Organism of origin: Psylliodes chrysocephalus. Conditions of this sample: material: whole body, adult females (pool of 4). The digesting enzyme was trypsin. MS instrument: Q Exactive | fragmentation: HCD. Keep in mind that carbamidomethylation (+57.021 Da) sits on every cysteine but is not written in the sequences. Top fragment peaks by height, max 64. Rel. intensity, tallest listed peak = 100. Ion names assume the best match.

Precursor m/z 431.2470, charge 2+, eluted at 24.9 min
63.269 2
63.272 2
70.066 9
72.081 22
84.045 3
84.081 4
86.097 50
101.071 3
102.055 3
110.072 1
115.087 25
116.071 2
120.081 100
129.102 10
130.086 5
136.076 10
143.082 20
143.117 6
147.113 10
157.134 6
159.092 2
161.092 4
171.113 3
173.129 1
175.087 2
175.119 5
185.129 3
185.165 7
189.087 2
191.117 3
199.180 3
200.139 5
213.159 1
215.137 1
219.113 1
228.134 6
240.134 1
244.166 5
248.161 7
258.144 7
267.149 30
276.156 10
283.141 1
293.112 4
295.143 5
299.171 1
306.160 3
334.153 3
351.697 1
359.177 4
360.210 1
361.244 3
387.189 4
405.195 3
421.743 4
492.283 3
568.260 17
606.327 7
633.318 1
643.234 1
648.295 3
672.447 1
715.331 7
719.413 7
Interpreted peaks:
mz,ion
147.11,y1
248.16,y2
361.24,y3
492.28,y4
606.33,y5
719.41,y6
360.21,y6(2+)
143.08,b2
129.10,y1-H2O
130.09,y1-NH3
351.70,y6-NH3(2+)
115.09,a2
299.17,ALN internal
359.18,LNM internal
84.08,immonium K-NH3
86.10,immonium L/I
Sequence: AALNMITK
Certainty: almost certain, 99%
Other candidates: -
Modifications: none; Formula: C37H68N10O11S; Calculated mass: 860.4790 Da; Error: +0.5 ppm; Backbone bonds with an ion: 6 of 7; Protein match: C-factor (PSYICH_LOCUS8435, A0A9P0CYM2); Measured neutral mass: 860.479 Da